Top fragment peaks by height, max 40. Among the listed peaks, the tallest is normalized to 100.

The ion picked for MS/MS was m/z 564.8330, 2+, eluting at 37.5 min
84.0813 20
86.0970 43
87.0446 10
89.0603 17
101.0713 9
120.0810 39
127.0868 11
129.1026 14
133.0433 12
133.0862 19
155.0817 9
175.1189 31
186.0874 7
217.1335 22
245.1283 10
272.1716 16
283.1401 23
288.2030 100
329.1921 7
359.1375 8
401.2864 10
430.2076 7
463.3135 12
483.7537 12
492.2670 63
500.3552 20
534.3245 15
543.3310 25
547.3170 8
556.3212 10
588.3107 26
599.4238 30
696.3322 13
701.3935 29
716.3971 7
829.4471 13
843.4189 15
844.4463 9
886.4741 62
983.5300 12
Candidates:
* C(cam)PTK(carb)VVLLR, 55%
* (carb)-C(cam)PTKVVLLR, 35%
The site of the modification is ambiguous.
From protein: Splicing factor 45 (RBM17, Q96I25)
Peaks accounted for (top candidate): immonium L/I at 86.0970; a1 at 133.0433; y1 at 175.1189; y2 at 288.2030; b3 at 359.1375; y3 at 401.2864; y4 at 500.3552; parent-NH3²⁺ at 556.3212; y5 at 599.4238

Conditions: The sample under study is from Homo sapiens. The study asks how the long non-coding RNA LINC00955 suppresses colorectal cancer growth. Biotinylated LINC00955 RNA was used as a bait in an RNA pull-down from colorectal cancer cell lysate, and the bound proteins were identified by mass spectrometry. A negative control probe (antisense LINC00955) was run alongside. The digestion used trypsin. Instrument: Q Exactive HF (fragmentation by HCD).